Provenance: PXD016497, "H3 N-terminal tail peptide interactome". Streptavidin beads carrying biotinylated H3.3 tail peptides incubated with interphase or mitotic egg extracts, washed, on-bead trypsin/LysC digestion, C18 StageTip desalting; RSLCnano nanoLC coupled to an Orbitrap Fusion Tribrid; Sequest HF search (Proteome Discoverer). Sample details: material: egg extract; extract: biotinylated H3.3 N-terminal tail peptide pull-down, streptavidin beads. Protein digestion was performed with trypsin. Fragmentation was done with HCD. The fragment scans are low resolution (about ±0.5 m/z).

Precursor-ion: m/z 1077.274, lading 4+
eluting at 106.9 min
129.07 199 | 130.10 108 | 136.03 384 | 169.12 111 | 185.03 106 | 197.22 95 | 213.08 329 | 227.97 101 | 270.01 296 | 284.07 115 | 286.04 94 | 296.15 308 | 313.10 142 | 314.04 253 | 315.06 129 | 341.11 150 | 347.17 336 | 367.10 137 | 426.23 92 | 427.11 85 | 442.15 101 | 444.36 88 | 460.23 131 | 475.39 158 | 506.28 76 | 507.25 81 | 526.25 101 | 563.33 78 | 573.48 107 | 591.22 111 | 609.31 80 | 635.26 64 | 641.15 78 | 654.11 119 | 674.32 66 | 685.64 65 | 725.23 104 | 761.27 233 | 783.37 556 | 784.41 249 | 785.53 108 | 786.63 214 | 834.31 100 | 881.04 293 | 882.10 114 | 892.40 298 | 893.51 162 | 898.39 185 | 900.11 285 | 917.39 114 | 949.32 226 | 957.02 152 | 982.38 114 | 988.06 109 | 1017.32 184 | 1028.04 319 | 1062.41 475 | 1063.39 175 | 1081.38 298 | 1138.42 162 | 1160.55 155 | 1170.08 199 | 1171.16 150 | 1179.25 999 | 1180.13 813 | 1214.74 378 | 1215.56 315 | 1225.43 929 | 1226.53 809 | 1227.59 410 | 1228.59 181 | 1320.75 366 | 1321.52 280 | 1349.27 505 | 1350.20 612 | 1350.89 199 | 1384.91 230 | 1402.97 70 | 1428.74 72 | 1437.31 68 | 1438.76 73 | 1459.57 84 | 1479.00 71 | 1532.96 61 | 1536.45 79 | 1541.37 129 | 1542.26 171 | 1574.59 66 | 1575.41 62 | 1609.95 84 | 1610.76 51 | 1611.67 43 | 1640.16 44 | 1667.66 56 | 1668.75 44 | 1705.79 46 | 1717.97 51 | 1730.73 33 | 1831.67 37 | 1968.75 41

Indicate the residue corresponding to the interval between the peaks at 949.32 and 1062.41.
Gap of 113.09 observed, consistent with residue mass 113.08 for leucine or isoleucine (L/I).

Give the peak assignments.
y3+ at 347.17, y4+ at 460.23, y5+ at 573.48, y7+ at 783.37, y8+ at 898.39, y16+ at 1831.67, y19++ at 1081.38, y21++ at 1179.25, y21+++ at 786.63, y22++ at 1214.74, y24++ at 1320.75, y24+++ at 881.04, y25++ at 1349.27, y26++ at 1384.91, y29++ at 1541.37, y29+++ at 1028.04, b4+ at 444.36, b5+ at 591.22, b5++ at 296.15, b7+ at 834.31, b8+ at 949.32, b8++ at 475.39, b9+ at 1062.41, b10+ at 1225.43, b12+ at 1437.31, b21++ at 1138.42, y1-H2O+ at 129.07, y4-H2O+ at 442.15, y21-H2O++ at 1170.08, b3-H2O+ at 313.10, b3-NH3+ at 314.04, b4-H2O+ at 426.23, a5+ at 563.33, imm Y at 136.03, y7+ isotope at 784.41, b9+ isotope at 1063.39, b10+ isotope at 1226.53

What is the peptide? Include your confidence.
#1 KSDLFQDDLYPDTAGPDAPVEAEDWFDGKNADPILISLK (prob. 99%)

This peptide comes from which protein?
Coronin (coro1c.L, A0A1L8HZY6), residues 616 to 654.

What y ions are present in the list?
y3, y4, y5, y7, y8, y16, y19, y21, y22, y24, y25, y26 and y29.